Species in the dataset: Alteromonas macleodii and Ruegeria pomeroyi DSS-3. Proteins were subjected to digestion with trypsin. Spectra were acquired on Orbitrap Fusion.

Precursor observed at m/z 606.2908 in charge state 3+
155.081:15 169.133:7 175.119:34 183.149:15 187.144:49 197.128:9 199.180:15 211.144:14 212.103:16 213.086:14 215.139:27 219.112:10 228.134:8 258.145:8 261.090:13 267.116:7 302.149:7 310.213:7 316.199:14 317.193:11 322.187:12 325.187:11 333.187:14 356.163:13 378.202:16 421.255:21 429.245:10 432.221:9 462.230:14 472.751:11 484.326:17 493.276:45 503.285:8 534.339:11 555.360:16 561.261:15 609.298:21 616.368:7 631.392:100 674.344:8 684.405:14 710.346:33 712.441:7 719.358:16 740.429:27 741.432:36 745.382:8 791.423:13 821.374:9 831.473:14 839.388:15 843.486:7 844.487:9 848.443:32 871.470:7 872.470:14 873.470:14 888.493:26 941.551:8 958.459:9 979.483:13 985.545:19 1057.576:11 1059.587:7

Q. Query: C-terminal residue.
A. R (arginine).

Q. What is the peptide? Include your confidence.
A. TLYMSGGQMGC[Carbamidomethyl]PIVFR [99%]

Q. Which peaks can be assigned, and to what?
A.
y5 631.392
a2 187.144
y1 175.119
y7 848.443
b2 215.139
y3 421.255
b3 378.202
y5²⁺ 316.199
y6 791.423
y8 979.483
y2 322.187
y4 534.339
b2-H2O 197.128
internal-PIV 310.213